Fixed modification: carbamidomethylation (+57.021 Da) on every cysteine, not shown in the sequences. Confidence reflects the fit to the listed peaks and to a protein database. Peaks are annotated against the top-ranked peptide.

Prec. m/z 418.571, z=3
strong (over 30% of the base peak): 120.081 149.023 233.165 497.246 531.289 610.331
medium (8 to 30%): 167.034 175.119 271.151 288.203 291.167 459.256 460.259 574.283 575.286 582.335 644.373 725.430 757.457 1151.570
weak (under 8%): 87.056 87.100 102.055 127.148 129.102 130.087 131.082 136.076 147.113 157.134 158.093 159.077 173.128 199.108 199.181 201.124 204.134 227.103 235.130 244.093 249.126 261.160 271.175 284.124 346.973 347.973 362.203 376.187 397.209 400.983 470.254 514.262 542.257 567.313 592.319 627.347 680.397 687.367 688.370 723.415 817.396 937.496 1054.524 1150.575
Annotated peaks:
y1: 175.12
y2: 288.20
y4: 531.29
y5: 644.37
y6: 757.46
b2: 271.15
b4: 497.25
b4++: 249.13
b5: 610.33
b6: 723.42
y1-NH3: 158.09
y2-NH3: 271.18
y4-NH3: 514.26
y5-NH3: 627.35
b5-H2O: 592.32
a5: 582.34
int(ELIN): 470.25
int(PELIN): 567.31
Imm-N: 87.06
Imm-E: 102.06
Likeliest peptide: RNPELINELR
Conf.: 99%
Share of listed intensity explained: 41%
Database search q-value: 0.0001
Observed mass: 1252.691 Da
Residues the ladder does not order: R1-N2, P3-E4, N7-E8

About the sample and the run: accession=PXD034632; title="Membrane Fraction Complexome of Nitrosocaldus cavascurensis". In terms of species, the sample is from Candidatus Nitrosocaldus cavascurensis. Experimental condition: material: cell membrane fraction; medium: freshwater medium with 1 mM ammonium chloride and 1 mM pyruvate; setting: bioreactor batch culture at 68 °C, pH 7.0; extract: n-dodecyl-beta-D-maltoside solubilized membrane proteins, blue-native PAGE gel bands. Proteolysis: trypsin. Spectra were acquired on Q Exactive HF. Multiply charged fragments may be listed at their singly charged m/z, since the data were charge-deconvoluted.